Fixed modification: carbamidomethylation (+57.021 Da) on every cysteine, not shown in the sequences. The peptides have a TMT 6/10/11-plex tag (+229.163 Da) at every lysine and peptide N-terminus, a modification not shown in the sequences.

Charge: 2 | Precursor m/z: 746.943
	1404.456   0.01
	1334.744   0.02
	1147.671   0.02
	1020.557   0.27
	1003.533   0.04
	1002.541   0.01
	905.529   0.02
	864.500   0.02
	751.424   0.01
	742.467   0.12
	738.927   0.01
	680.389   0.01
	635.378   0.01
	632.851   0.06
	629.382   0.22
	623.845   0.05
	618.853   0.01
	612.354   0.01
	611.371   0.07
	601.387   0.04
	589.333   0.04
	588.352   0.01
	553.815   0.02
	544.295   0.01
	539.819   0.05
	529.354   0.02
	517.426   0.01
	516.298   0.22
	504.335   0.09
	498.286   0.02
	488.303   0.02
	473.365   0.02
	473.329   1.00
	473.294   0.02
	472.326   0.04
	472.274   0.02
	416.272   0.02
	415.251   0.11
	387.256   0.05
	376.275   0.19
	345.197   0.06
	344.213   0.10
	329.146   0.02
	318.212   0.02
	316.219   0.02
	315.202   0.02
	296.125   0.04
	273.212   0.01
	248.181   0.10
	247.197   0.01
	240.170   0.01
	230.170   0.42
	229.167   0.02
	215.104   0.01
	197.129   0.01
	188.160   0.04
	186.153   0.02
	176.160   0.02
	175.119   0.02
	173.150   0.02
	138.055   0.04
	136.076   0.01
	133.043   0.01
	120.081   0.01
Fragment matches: 473.33 (y2); 230.17 (cleaved tag); 1020.56 (b7); 629.38 (b4); 516.30 (b3); 376.28 (y1); 742.47 (b5); 415.25 (b2); 344.21 (b1); 611.37 (b4-H2O); 539.82 (y7++); 387.26 (a2); 601.39 (a4); 1003.53 (b7-NH3); 905.53 (b6); 498.29 (b3-H2O); 488.30 (a3); 316.22 (a1); 864.50 (y5); 751.42 (y4); 588.35 (y3); 136.08 (immonium Y); 612.35 (b4-NH3); 1002.54 (b7-H2O)
Rank 1: NATIIYDPK (0.99)
Mods: only the fixed ones
Elemental formula: C63[13C]8H115N13[15N]2O19
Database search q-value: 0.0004
Protein match: Copper-transporting ATPase 1 (ATP7A, Q04656)
Protein's organism: Homo sapiens
Order not shown by the fragments: none

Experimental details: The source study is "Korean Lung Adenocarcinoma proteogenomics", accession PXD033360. Sample organism: Homo sapiens. The peptides result from digestion with trypsin. The instrument in this experiment was Q Exactive; ions were fragmented by HCD.